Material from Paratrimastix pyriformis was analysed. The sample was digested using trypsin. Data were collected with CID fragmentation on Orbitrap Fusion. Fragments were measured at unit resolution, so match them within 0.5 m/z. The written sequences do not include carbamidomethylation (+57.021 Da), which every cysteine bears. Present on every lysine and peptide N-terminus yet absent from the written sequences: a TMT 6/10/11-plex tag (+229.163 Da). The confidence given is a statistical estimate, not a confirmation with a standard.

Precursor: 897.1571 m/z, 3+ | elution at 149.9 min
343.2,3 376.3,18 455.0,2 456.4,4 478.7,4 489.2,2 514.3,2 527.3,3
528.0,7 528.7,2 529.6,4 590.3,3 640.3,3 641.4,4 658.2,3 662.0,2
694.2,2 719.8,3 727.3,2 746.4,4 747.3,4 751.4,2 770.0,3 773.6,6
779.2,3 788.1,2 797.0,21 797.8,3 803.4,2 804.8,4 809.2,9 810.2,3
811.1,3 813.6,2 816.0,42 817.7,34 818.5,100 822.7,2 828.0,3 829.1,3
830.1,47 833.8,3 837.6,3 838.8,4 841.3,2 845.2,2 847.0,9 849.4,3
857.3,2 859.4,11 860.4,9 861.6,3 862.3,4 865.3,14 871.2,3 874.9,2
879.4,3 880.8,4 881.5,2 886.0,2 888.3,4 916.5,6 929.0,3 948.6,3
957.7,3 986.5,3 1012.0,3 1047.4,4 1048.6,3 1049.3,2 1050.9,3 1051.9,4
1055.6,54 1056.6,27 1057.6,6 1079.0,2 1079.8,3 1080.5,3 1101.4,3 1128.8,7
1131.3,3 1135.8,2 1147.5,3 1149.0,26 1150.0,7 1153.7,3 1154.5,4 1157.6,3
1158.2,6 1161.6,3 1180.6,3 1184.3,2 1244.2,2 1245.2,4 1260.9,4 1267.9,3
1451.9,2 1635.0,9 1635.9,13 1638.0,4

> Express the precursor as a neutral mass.
The calculation (m/z − 1.00728) × 3 returns 2688.449 Da.

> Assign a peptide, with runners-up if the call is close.
LSVESNPVPPFISDMQETIK
Confidence: confident, 99%

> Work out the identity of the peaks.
{"343.2": "b1", "376.3": "y1", "590.3": "y3", "809.2": "y12-H2O++", "817.7": "y12++", "859.4": "b6", "1055.6": "b8", "1056.6": "b8 iso1", "1180.6": "y8", "1635.0": "y12"}

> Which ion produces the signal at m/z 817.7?
The ion y12++ gives the peak at m/z 817.7; it corresponds to the last 12 residues (PPFISDMQETIK), charge 2+.

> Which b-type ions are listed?
b1, b6 and b8.

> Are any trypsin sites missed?
There are none.

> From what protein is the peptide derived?
CNH domain-containing protein (PAPYR_4452, A0ABQ8UPQ9), residues 236 to 255.